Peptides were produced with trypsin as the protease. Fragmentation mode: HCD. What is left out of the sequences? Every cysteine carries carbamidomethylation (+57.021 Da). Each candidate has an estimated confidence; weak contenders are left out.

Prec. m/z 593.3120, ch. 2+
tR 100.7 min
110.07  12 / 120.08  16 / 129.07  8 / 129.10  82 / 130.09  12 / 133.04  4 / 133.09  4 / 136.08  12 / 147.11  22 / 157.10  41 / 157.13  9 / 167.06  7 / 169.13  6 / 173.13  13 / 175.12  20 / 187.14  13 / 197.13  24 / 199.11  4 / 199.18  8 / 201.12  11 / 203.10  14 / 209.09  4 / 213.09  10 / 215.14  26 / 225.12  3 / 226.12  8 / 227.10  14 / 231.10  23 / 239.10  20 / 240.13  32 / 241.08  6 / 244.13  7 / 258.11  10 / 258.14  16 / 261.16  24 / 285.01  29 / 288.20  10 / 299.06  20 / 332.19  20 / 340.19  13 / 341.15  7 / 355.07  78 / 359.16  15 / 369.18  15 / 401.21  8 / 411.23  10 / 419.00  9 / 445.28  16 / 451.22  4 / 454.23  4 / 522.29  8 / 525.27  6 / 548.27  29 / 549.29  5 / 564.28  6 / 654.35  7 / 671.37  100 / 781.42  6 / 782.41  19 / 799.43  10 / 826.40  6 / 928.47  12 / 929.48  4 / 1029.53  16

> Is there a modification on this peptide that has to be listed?
Yes - carbamylation on the N-terminus.

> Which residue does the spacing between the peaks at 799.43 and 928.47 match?
A gap of 129.04 fits glutamate (E), residue mass 129.04.

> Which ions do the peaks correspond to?
129.10 a1
130.09 y1-NH3
147.11 y1
157.10 b1
199.11 int PE-CO
203.10 int TE-CO
209.09 int PE-H2O
213.09 int TE-H2O
226.12 int QP
227.10 int PE
231.10 int TE
240.13 b2-H2O
244.13 y2-NH3
258.11 int EQ
258.14 b2
261.16 y2
332.19 y3
340.19 int PEL
341.15 int TEQ-H2O
359.16 int TEQ
369.18 b3-H2O
411.23 int PELA
445.28 y4
525.27 int PELAN
654.35 y6-NH3
671.37 y6
781.42 y7-H2O
782.41 y7-NH3
799.43 y7
928.47 y8
1029.53 y9

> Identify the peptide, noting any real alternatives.
* [Carbamyl]-LTEQPELANK (confidence 99%)

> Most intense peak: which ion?
The annotation at m/z 671.37 is y6, which stands for the last 6 residues (PELANK), charge 1+.

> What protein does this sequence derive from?
Dihydrofolate reductase (DHFR, P00374), residues 100 to 109.

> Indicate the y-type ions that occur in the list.
y1, y2, y3, y4, y6, y7, y8 and y9.

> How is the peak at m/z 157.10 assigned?
The m/z 157.10 peak is b1, meaning the first residue (L), charge 1+.